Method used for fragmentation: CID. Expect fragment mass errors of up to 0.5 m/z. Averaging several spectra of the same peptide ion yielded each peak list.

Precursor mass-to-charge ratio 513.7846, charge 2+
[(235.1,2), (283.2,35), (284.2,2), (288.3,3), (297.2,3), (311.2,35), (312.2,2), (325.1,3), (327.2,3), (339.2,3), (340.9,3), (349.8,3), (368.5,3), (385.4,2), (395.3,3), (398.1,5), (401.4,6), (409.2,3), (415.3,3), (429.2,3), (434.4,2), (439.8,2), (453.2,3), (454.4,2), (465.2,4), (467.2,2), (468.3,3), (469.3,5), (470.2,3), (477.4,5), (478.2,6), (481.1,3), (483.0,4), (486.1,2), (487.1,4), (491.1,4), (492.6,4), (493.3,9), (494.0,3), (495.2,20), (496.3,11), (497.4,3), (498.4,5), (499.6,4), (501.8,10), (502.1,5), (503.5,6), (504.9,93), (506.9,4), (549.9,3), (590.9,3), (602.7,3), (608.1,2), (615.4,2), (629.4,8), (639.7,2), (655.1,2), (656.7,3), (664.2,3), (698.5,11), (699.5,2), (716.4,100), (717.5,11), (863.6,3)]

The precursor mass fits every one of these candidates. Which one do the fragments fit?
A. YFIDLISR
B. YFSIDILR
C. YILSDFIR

The answer is B.

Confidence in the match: 0.98
Peak annotations: 283.2 = a2 | 288.3 = y2 | 311.2 = b2 | 398.1 = b3 | 401.4 = y3 | 493.3 = b4-H2O | 498.4 = y4-H2O | 504.9 = precursor-H2O++ | 629.4 = y5 | 698.5 = y6-H2O | 716.4 = y6 | 717.5 = y6 isotope | 863.6 = y7